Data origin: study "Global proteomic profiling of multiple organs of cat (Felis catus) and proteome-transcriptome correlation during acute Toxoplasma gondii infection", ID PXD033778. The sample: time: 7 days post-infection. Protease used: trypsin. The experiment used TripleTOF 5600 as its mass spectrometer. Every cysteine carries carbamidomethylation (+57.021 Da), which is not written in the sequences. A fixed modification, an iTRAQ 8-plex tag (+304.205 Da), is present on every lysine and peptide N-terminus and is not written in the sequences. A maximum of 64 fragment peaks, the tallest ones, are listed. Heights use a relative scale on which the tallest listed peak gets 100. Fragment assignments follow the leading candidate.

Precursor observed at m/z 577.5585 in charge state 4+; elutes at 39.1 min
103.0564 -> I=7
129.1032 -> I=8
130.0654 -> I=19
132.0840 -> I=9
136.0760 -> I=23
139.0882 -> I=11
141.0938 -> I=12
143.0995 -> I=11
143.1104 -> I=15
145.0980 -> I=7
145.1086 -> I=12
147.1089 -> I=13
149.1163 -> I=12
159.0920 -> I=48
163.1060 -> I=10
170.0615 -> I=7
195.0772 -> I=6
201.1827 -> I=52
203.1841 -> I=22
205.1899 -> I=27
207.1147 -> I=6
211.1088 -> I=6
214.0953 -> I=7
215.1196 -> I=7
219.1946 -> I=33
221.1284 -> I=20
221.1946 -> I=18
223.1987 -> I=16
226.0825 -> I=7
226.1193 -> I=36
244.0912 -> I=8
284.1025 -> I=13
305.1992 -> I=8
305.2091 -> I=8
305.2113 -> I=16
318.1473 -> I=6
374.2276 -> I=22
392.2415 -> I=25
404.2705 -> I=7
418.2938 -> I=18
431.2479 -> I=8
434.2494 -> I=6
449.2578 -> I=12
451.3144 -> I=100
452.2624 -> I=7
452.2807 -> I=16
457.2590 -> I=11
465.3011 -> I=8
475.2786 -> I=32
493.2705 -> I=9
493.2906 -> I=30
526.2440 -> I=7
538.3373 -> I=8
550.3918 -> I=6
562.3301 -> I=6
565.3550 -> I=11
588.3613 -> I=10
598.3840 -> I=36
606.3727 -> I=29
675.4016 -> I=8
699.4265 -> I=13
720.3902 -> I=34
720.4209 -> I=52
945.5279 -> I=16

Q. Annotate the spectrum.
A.
451.3144,y1 +K
598.3840,y2 +F
699.4265,y3 +T
392.2415,b1 +S
493.2906,b2 +T
606.3727,b3 +L
720.4209,b4 +N
945.5279,b6 +PQ
475.2786,b2-H2O
588.3613,b3-H2O
465.3011,a2
159.0920,imm(W)
305.2113,intact tag

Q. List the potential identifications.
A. STLNPQWNESFTFK 99%

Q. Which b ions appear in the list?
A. b1, b2, b3, b4 and b6.